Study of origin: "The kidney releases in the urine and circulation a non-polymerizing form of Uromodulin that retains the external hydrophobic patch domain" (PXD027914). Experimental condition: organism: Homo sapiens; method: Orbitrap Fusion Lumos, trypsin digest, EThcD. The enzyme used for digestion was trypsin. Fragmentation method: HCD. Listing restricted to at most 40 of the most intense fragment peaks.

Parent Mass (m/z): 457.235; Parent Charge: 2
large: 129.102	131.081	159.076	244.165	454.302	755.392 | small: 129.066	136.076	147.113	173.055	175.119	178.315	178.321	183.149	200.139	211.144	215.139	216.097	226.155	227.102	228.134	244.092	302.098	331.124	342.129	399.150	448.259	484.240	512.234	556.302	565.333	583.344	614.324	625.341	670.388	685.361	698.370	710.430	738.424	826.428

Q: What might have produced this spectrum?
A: {"SAGDEPIPK": "99%"}

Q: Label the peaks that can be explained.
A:
- a2, 131.081
- y2, 244.165
- y7, 755.392
- b2, 159.076
- y1-18, 129.102
- y4, 454.302
- int GDEP, 399.150
- y5, 583.344
- y5-18, 565.333
- y2-18, 226.155
- int EP, 227.102
- y6, 698.370
- y1, 147.113
- int PI-28, 183.149
- y8, 826.428
- int GD, 173.055
- int PI, 211.144
- int GDE, 302.098
- b3, 216.097
- int AG, 129.066
- int DEP, 342.129
- b4, 331.124
- int AGD, 244.092

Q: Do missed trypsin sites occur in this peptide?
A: No.

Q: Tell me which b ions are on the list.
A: b2, b3 and b4.

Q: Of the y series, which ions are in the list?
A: y1, y2, y4, y5, y6, y7 and y8.

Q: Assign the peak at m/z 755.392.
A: m/z 755.392 corresponds to y7, i.e. the last 7 residues (GDEPIPK), charge 1+.